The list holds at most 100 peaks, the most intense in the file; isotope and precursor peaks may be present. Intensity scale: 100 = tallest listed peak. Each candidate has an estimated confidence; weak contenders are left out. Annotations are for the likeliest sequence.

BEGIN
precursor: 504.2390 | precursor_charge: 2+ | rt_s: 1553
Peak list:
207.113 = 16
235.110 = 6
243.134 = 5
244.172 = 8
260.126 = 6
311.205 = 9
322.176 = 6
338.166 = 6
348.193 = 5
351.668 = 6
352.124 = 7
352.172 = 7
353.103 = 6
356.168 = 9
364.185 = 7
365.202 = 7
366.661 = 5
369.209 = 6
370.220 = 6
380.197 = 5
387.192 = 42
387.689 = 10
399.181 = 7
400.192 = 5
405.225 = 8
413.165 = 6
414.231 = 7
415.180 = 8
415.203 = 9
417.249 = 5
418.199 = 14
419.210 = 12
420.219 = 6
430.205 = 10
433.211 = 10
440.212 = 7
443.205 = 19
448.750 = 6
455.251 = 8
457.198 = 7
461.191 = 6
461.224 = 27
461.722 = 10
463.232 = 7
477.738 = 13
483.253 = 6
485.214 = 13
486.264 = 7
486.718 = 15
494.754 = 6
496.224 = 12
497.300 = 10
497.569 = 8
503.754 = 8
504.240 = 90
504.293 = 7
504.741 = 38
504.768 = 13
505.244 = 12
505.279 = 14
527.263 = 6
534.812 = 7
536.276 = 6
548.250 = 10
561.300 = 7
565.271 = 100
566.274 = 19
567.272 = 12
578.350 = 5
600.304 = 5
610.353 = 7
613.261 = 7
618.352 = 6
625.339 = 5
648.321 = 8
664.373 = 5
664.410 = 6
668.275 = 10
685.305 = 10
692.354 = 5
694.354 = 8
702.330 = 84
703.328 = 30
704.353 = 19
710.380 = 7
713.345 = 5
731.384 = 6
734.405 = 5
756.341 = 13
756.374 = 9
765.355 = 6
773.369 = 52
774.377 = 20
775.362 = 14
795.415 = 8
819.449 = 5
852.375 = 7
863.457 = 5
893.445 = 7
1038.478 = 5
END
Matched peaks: 207.113 a2 | 235.110 b2 | 351.668 y5(2+) | 356.168 FAH internal | 387.192 y6(2+) | 400.192 y3-H2O | 418.199 y3 | 443.205 b4 | 485.214 AHFE internal | 504.240 parent(2+) | 504.741 parent(2+)+i | 505.244 parent(2+)+2i | 548.250 y4-NH3 | 565.271 y4 | 566.274 y4+i | 685.305 y5-NH3 | 702.330 y5 | 703.328 y5+i | 756.341 y6-NH3 | 773.369 y6 | 774.377 y6+i
Peptide matches:
  SFAHFENR	firm, 99%
Elemental formula: C45H62N14O13; Precursor mass error: +1.4 ppm; Intensity explained: 50%; Bond coverage: 4 of 7; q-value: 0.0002; From protein: N-succinylornithine carbamoyltransferase (argF', A0A412ZH87); Taxon: Phocaeicola dorei; Order not fixed by the main ion series: S1-F2, E6-R8

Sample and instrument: The origin of the sample is Phocaeicola dorei CL02T00C15. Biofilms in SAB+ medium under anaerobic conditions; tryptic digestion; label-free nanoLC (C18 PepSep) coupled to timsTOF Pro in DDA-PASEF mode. Sample details: strain: CL02T00C15; medium: SAB+ broth. enzyme=trypsin. Acquired on timsTOF Pro.